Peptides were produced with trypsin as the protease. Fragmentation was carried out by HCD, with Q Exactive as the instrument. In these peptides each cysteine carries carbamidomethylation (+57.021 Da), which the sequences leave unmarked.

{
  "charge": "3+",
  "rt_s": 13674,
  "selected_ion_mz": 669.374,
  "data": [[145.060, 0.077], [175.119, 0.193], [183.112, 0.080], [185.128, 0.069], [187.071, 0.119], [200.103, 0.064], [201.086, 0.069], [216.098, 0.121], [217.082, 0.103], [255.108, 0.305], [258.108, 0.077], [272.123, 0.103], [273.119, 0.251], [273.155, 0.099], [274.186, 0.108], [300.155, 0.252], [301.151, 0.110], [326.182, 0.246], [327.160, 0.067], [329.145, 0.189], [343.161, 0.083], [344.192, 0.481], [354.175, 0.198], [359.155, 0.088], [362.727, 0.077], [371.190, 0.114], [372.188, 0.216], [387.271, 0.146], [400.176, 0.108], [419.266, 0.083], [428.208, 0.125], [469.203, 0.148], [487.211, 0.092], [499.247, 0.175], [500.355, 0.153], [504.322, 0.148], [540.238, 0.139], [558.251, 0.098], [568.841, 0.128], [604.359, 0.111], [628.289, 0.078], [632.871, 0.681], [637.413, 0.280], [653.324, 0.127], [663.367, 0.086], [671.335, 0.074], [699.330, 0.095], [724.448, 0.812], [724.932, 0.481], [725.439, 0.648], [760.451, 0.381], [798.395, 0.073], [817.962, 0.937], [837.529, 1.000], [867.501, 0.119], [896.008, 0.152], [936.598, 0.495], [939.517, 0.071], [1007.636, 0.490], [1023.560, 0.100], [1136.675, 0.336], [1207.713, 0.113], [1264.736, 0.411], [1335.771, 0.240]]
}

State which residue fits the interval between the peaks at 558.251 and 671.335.
Between the peaks lies a gap of 113.084, matching leucine or isoleucine (L/I), for which the residue mass is 113.084.

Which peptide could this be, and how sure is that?
AGSGVDALAGAEAVISHLLVR
Confidence: 0.99

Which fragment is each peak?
{"int GS": 145.060, "y1": 175.119, "int AL": 185.128, "int DA": 187.071, "int AGA": 200.103, "int AE": 201.086, "b3": 216.098, "b4-H2O": 255.108, "int GAE": 258.108, "int GVD": 272.123, "b4": 273.119, "y2": 274.186, "int DAL": 300.155, "int GSGV": 301.151, "int AGAE": 329.145, "int GVDA": 343.161, "a5": 344.192, "b5-H2O": 354.175, "int SGVD": 359.155, "y6++": 362.727, "int DALA": 371.190, "b5": 372.188, "y3": 387.271, "y7++": 419.266, "b6-H2O": 469.203, "b6": 487.211, "y4": 500.355, "y9++": 504.322, "b7-H2O": 540.238, "b7": 558.251, "y10++": 568.841, "y11++": 604.359, "y12++": 632.871, "y5": 637.413, "b8-H2O": 653.324, "prec-H2O+++": 663.367, "b8": 671.335, "y6": 724.448, "y14++": 724.932, "y14++ isotope": 725.439, "y15++": 760.451, "y16++": 817.962, "y7": 837.529, "y17++": 867.501, "y18++": 896.008, "y8": 936.598, "y19++": 939.517, "y9": 1007.636, "y10": 1136.675, "y11": 1207.713, "y12": 1264.736, "y13": 1335.771}

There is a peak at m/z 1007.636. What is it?
m/z 1007.636: y9, the last 9 residues (AVISHLLVR), charge 1+.

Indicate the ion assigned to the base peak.
The peak at m/z 837.529 is y7: the last 7 residues (ISHLLVR), charge 1+.

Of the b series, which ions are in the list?
b3, b4, b5, b6, b7 and b8.

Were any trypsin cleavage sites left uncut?
None present.